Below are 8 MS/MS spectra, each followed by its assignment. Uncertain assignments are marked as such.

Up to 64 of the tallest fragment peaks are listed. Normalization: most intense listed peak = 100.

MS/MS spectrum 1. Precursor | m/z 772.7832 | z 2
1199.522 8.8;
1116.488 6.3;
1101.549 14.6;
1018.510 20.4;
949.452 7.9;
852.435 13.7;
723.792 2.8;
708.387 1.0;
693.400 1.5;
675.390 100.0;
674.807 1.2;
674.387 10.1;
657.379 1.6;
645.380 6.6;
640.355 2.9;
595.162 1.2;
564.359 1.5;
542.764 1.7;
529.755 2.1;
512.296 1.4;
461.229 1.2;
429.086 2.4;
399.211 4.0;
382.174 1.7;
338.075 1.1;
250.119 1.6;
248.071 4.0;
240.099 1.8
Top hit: SC[+57.0215]T[+79.9663]PS[+79.9663]PDQISHR (confidence 0.98)
Mods: carbamidomethylation on C2, phosphorylation on T3 and phosphorylation on S5 | Monoisotopic mass: 1543.5528 Da | Error: -0.6 ppm
Matched peaks: y9-H3PO4 at 1018.510, y7 at 852.435, y10-H3PO4 at 1199.522, y9 at 1116.488, b2 at 248.071, y3 at 399.211, y5 at 640.355, precursor-H3PO4^2 at 723.792, b3 at 429.086, y4 at 512.296, y8-H3PO4^2 at 461.229, b5-H3PO4 at 595.162

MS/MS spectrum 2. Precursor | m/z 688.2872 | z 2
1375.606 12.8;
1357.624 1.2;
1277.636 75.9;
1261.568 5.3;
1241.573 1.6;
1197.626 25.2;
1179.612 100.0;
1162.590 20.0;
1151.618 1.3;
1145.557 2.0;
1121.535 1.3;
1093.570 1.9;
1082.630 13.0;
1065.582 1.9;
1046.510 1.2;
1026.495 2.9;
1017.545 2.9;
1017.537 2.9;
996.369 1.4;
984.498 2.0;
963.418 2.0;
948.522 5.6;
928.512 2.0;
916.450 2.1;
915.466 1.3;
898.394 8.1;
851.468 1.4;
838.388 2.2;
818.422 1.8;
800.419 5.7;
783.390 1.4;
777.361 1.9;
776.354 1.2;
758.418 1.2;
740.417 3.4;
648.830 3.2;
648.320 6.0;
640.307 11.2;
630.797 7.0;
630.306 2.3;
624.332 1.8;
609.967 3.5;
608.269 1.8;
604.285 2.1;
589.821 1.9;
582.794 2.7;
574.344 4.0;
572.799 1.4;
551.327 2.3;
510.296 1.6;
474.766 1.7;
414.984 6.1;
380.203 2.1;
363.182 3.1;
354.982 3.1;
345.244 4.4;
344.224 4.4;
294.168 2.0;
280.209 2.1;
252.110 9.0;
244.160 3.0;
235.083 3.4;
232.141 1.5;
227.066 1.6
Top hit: NHKPS[+79.9663]RS[+79.9663]FSR (confidence 0.25) / NHKPS[+79.9663]RSFS[+79.9663]R (confidence 0.20) / NHKPSRS[+79.9663]FS[+79.9663]R (confidence 0.15)
These differ only in where the modification sits.
Matched peaks for the leading candidate: b2 at 252.110, y7-H3PO4 at 898.394, b2-NH3 at 235.083, b3-NH3 at 363.182, y8-H3PO4 at 1026.495, b3 at 380.203, y7 at 996.369

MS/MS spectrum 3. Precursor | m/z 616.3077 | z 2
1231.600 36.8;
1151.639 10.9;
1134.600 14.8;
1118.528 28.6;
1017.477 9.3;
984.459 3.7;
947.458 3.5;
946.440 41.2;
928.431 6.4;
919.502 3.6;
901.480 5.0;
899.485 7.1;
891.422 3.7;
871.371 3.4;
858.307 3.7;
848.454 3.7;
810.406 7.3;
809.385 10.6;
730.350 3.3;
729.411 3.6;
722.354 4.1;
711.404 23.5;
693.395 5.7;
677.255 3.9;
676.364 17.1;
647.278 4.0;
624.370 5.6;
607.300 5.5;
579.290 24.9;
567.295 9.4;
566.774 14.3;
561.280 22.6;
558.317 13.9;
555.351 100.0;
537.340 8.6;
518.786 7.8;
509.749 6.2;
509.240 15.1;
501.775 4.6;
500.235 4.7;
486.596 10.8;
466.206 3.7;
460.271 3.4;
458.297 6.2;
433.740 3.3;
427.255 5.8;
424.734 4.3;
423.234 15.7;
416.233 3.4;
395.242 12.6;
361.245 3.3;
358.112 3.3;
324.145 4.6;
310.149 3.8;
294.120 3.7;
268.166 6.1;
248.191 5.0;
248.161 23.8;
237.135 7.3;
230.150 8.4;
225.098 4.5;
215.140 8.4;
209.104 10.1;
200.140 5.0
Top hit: ITAHSS[+79.9663]PPLTK (confidence 0.98)
Mods: phosphorylation on S6 | Monoisotopic mass: 1230.6010 Da | Error: -0.1 ppm
Matched peaks: y5 at 555.351, y8 at 946.440, y10 at 1118.528, b6-H3PO4 at 579.290, y2 at 248.161, y7-H3PO4 at 711.404, b4 at 423.234, y9^2 at 509.240, a4 at 395.242, y7 at 809.385, internal AH at 209.104, y9 at 1017.477, y5-H2O at 537.340, y2-H2O at 230.150, b2 at 215.140, y8-H2O at 928.431, y4 at 458.297, b3-H2O at 268.166, y6-H3PO4 at 624.370, precursor-H2O^2 at 607.300, y9-H2O^2 at 500.235, internal HS at 225.098, y8-H3PO4^2 at 424.734, y6 at 722.354, b6 at 677.255, internal TAH at 310.149, b9 at 984.459, y8-H3PO4 at 848.454, y9-H3PO4 at 919.502, b8 at 871.371, y3 at 361.245

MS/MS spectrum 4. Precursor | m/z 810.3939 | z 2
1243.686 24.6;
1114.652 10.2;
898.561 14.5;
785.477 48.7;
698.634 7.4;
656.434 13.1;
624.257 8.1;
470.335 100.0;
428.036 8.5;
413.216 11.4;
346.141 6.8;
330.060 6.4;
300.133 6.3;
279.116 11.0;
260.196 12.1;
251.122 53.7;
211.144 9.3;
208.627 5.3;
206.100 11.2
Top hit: MFES[+79.9663]FIESVPLLK (confidence 0.99)
Mods: phosphorylation on S4 | Monoisotopic mass: 1618.7718 Da | Error: +0.9 ppm
Matched peaks: y4 at 470.335, a2 at 251.122, y7 at 785.477, y11-H3PO4 at 1243.686, y8 at 898.561, y6 at 656.434, y2 at 260.196, b2 at 279.116, y10-H3PO4 at 1114.652, internal PL at 211.144

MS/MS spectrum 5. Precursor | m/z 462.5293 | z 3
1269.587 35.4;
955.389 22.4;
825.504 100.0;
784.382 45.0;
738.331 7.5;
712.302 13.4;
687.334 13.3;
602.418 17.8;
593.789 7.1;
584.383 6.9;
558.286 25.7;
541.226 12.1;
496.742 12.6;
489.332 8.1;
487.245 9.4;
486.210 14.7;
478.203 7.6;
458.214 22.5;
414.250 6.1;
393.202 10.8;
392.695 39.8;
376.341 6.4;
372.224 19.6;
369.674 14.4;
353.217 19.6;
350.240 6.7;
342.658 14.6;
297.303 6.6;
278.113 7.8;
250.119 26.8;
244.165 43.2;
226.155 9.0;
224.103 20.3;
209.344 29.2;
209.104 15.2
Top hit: ES[+79.9663]PAHPEADGAPK (confidence 0.99)
Mods: phosphorylation on S2 | Monoisotopic mass: 1384.5660 Da | Error: +0.0 ppm
Matched peaks: y8 at 784.382, y2 at 244.165, y8^2 at 392.695, y6 at 558.286, y4 at 372.224, y7 at 687.334, y10^2 at 496.742, internal PEADGA at 541.226, y5 at 487.245, y2-H2O at 226.155

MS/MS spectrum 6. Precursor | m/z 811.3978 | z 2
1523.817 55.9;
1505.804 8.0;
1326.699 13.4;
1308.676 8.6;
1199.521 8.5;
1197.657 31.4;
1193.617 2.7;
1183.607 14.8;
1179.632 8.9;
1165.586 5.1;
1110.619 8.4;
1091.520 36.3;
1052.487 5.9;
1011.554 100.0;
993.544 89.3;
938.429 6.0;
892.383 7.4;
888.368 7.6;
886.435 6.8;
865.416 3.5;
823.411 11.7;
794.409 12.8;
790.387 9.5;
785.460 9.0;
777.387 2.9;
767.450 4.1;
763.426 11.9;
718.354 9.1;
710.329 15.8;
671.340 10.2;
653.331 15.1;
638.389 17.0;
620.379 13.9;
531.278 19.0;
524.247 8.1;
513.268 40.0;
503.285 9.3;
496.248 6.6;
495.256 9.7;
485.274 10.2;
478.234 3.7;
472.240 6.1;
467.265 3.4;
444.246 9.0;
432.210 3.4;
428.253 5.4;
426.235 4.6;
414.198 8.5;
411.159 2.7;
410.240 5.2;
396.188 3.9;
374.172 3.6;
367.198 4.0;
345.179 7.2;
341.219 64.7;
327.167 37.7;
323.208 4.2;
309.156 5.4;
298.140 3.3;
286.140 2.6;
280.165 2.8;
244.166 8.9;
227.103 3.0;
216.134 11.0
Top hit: SKESVPEFPLS[+79.9663]PPK (confidence 0.70) / S[+79.9663]KESVPEFPLSPPK (confidence 0.25)
These differ only in where the modification sits.
Matched peaks for the leading candidate: y9-H3PO4 at 993.544, y3 at 341.219, b5-H2O at 513.268, b3-H2O at 327.167, y9 at 1091.520, b5 at 531.278, b11-H3PO4 at 1183.607, y6-H3PO4 at 620.379, b2 at 216.134, a5 at 503.285, y6 at 718.354, internal KESV at 444.246, y2 at 244.166, y12-H3PO4 at 1308.676, b4-H2O at 414.198, b3 at 345.179, b8-H2O at 886.435, y4-H3PO4 at 410.240, y3-H2O at 323.208, y7-H3PO4 at 767.450, internal PEF at 374.172, y7 at 865.416, b4 at 432.210, internal PE at 227.103

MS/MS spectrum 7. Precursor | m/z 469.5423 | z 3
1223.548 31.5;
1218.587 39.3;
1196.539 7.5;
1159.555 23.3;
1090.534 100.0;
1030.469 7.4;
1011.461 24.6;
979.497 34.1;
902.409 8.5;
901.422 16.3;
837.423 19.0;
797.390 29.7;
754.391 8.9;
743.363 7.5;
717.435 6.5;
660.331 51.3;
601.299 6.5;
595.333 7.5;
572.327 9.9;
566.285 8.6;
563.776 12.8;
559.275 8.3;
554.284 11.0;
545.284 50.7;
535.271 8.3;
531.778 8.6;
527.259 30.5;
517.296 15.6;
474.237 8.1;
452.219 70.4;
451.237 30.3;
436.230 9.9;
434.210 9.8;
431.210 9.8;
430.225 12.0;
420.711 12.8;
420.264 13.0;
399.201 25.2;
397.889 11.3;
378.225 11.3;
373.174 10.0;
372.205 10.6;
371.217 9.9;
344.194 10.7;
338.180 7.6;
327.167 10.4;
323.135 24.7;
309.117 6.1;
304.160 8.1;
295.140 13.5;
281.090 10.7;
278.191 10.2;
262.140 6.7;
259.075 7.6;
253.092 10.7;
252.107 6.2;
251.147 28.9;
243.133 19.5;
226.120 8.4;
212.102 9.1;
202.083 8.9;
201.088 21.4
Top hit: LS[+79.9663]PQM[+15.9949]QVHQDK (confidence 0.90)
Mods: phosphorylation on S2 and oxidation on M5 | Monoisotopic mass: 1405.6061 Da | Error: -0.7 ppm
Matched peaks: y4 at 527.259, y8-H2O at 1011.461, y7-CH4SO at 837.423, y7 at 901.422, y9^2 at 563.776, a2 at 253.092, b2 at 281.090, y3-NH3 at 373.174, y6 at 754.391, y2 at 262.140

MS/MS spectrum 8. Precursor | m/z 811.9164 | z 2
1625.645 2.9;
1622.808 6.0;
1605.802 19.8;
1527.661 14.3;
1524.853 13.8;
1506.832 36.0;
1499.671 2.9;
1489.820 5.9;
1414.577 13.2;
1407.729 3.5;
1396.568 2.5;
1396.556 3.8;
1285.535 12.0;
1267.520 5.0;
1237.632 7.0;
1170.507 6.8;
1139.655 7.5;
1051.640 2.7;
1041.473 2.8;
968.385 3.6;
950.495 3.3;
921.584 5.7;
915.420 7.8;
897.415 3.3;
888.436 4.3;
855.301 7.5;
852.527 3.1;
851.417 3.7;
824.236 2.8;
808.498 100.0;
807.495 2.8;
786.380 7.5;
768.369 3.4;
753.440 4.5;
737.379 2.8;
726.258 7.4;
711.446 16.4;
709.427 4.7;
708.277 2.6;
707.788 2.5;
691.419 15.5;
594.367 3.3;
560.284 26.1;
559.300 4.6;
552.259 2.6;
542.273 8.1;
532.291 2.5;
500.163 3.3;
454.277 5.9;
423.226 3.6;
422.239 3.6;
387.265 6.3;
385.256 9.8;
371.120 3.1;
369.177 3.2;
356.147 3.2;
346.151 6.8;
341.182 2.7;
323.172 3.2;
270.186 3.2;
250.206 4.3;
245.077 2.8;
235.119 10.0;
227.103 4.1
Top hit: QSGLSSLVNGKS[+79.9663]PIR (confidence 0.90)
Mods: phosphorylation on S12 | Monoisotopic mass: 1621.8189 Da | Error: -0.4 ppm
Matched peaks: y3 at 385.256, y11-H3PO4 at 1139.655, y11 at 1237.632, y4-H3PO4 at 454.277, y7-H3PO4 at 753.440, y7 at 851.417, y13 at 1407.729, y8 at 950.495, b4-NH3 at 369.177, y8-H3PO4 at 852.527, y6 at 737.379, y4 at 552.259, y9^2 at 532.291

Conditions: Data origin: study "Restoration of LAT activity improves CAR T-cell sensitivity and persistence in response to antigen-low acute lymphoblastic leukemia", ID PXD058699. Sample origin: Homo sapiens. Proteins were digested with trypsin. The experiment used Q Exactive HF-X as its mass spectrometer. Note that fragments of known charge are reported as if singly charged.